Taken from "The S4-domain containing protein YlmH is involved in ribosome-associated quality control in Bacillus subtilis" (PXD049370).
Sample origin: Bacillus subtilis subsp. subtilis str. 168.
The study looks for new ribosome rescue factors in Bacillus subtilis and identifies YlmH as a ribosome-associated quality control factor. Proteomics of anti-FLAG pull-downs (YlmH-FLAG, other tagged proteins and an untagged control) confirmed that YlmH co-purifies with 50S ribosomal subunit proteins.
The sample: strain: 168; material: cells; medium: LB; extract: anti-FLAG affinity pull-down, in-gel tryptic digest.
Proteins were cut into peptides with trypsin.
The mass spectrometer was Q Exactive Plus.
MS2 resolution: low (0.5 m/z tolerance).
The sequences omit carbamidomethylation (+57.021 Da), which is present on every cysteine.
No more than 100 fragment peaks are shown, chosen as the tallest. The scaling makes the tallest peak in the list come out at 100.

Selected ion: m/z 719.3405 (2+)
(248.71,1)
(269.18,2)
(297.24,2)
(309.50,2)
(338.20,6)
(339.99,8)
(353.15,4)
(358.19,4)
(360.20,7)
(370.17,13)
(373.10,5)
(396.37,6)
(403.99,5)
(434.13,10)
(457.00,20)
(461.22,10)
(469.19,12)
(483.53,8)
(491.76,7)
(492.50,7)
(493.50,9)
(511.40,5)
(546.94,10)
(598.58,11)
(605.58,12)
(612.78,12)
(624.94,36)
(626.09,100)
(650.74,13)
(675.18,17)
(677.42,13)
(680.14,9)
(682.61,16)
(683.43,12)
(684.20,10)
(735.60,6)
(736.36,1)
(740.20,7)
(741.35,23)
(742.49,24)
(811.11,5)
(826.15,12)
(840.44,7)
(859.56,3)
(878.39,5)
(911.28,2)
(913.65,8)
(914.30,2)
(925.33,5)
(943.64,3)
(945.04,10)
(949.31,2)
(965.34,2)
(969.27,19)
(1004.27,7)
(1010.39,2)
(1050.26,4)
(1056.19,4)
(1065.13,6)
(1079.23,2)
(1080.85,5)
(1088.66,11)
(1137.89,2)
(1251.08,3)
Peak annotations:
ion	m/z
y6	741.35
y7 +V	840.44
y8 +E	969.27
b3 +GNP	269.18
b4 +T	370.17
b5 +V	469.19
b8 +EVE	826.15
b9 +V	925.33
b10 +Y	1088.66
b4-NH3	353.15
Assignment: GNPTVEVEVYTET
Estimated probability: 99%
PTMs: none; Molecular formula: C62H96N14O25; Error: -0.5 ppm; Matched intensity: 17%; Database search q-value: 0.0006; Protein match: Enolase (eno, P37869); Protein's organism: Bacillus subtilis; Observed mass: 1436.666 Da